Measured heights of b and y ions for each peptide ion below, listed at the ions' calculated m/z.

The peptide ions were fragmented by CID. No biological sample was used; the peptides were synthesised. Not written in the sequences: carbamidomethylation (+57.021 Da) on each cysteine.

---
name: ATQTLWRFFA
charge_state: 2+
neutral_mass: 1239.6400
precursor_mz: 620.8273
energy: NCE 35
peak_mz: [237.123,301.151,363.690,384.192,402.198,420.232,429.235,470.756,502.769,515.282,534.785,540.293,576.303,585.309,701.362,726.372,839.456,857.463,940.504,1004.531,1068.562]
int: [8.0,1.0,1.0,9.0,5.0,2.0,2.0,2.0,14.0,24.0,14.0,23.0,100.0,5.0,9.0,87.0,12.0,25.0,14.0,29.0,2.0]
label: ["y2","b3","y5^2+","y3","b4","y6^2+","b7^2+","y7^2+","b8^2+","b5","y8^2+","y4","b9^2+","y9^2+","b6","y5","y6","b7","y7","b8","y8"]

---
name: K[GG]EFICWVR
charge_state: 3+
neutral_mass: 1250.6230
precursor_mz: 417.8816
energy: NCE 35
peak_mz: [175.119,230.637,274.187,310.652,316.674,367.194,372.188,396.689,440.729,460.267,489.729,519.256,539.263,620.297,632.340,733.381,792.371]
int: [8.0,6.0,19.0,53.0,13.0,9.0,6.0,62.0,20.0,100.0,17.0,16.0,5.0,49.0,28.0,1.0,5.0]
label: ["y1","y3^2+","y2","y4^2+","b4^2+","y5^2+","b2","b5^2+","y6^2+","y3","b6^2+","b3","b7^2+","y4","b4","y5","b5"]

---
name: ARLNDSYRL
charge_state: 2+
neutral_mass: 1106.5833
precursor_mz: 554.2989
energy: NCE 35
peak_mz: [228.146,451.266,455.272,488.752,518.780,538.298,570.299,653.325,657.331,767.368,820.395,880.452]
int: [2.6,2.6,5.3,63.1,2.6,100.0,100.0,5.3,7.9,7.9,10.5,15.8]
label: ["b2","y3","b4","b8^2+","y8^2+","y4","b5","y5","b6","y6","b7","y7"]

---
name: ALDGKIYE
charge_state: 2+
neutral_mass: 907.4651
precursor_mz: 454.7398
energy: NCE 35
peak_mz: [148.060,185.128,300.155,311.124,381.213,419.221,424.208,485.272,598.356,609.324,724.351,761.419]
int: [5.0,27.0,6.0,7.0,1.0,6.0,1.0,2.0,7.0,11.0,100.0,16.0]
label: ["y1","b2","b3","y2","b7^2+","y7^2+","y3","b5","b6","y5","y6","b7"]

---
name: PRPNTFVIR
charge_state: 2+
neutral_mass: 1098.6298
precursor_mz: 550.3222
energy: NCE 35
peak_mz: [175.119,254.161,283.656,288.203,351.214,357.190,375.219,387.271,406.724,423.745,463.266,465.257,501.796,534.340,566.305,635.388,713.373,749.430,812.441,846.483,925.525]
int: [58.9,8.9,3.6,7.1,1.8,8.9,1.8,7.1,25.0,16.1,17.9,8.9,1.8,14.3,7.1,10.7,30.3,12.5,85.7,46.4,100.0]
label: ["y1","b2","b5^2+","y2","b3","b6^2+","y6^2+","y3","b7^2+","y7^2+","b8^2+","b4","y8^2+","y4","b5","y5","b6","y6","b7","y7","b8"]

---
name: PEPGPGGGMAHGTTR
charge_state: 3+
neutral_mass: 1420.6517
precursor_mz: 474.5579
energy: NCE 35
peak_mz: [227.103,286.151,434.236,521.248,549.759,571.295,598.285,642.332,662.807]
int: [18.0,1.0,2.0,6.0,3.0,4.0,100.0,1.0,1.0]
label: ["b2","y5^2+","y4","y11^2+","y12^2+","y5","y13^2+","y6","y14^2+"]

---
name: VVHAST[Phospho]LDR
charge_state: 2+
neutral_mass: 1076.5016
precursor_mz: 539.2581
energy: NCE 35
peak_mz: [175.119,199.144,290.146,336.203,403.230,407.240,440.190,494.272,584.244,671.276,742.313,788.370,879.372,903.397]
int: [4.0,1.0,3.0,18.0,9.0,9.0,100.0,3.0,1.0,9.0,15.0,2.0,6.0,4.0]
label: ["y1","b2","y2","b3","y3","b4","y7^2+","b5","y4","y5","y6","b7","y7","b8"]

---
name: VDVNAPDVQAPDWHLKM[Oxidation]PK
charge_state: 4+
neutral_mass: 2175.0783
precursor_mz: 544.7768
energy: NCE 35
peak_mz: [215.103,314.171,389.871,391.201,413.550,428.214,456.236,478.263,489.259,499.251,527.601,535.776,559.952,583.631,584.303,596.304,619.821,621.645,654.668,683.850,693.011,711.331,733.385,790.898,810.399,839.424,931.965,938.458,1009.495]
int: [8.0,4.0,23.0,12.0,19.0,8.0,19.0,17.0,20.0,41.0,3.0,3.0,51.0,8.0,95.0,2.0,66.0,15.0,39.0,100.0,8.0,34.0,7.0,5.0,8.0,13.0,1.0,6.0,3.0]
label: ["b2","b3","y9^3+","y3","y10^3+","b4","y11^3+","y7^2+","y12^3+","b5","y13^3+","y8^2+","y14^3+","y15^3+","y9^2+","b6","y10^2+","y16^3+","y17^3+","y11^2+","y18^3+","b7","y12^2+","y13^2+","b8","y14^2+","y16^2+","b9","b10"]

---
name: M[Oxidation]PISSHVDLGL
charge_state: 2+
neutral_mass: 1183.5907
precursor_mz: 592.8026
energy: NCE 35
peak_mz: [189.123,245.095,302.207,335.155,358.180,384.689,417.234,442.203,445.212,470.759,498.745,516.303,519.285,527.255,532.244,653.362,669.302,740.394,768.371,827.426,883.398,940.510,996.482,1037.563,1053.503]
int: [9.0,10.0,9.0,2.0,17.0,5.0,7.0,79.0,4.0,7.0,100.0,5.0,6.0,100.0,1.0,3.0,8.0,8.0,22.0,26.0,35.0,16.0,20.0,4.0,11.0]
label: ["y2","b2","y3","b6^2+","b3","b7^2+","y4","b8^2+","b4","y9^2+","b9^2+","y5","y10^2+","b10^2+","b5","y6","b6","y7","b7","y8","b8","y9","b9","y10","b10"]

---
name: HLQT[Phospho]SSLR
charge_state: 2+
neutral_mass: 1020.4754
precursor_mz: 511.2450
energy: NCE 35
peak_mz: [251.150,375.235,462.267,771.340,884.424]
int: [7.0,2.0,100.0,2.0,2.0]
label: ["b2","y3","y4","y6","y7"]

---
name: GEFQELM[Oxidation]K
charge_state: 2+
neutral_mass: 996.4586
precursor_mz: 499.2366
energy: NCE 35
peak_mz: [147.113,187.071,268.641,294.148,334.140,406.205,407.232,462.198,470.726,536.275,591.241,664.333,704.325,811.402,851.360]
int: [2.0,16.0,1.0,9.0,10.0,100.0,11.0,8.0,2.0,26.0,5.0,26.0,5.0,43.0,15.0]
label: ["y1","b2","y4^2+","y2","b3","y6^2+","y3","b4","y7^2+","y4","b5","y5","b6","y6","b7"]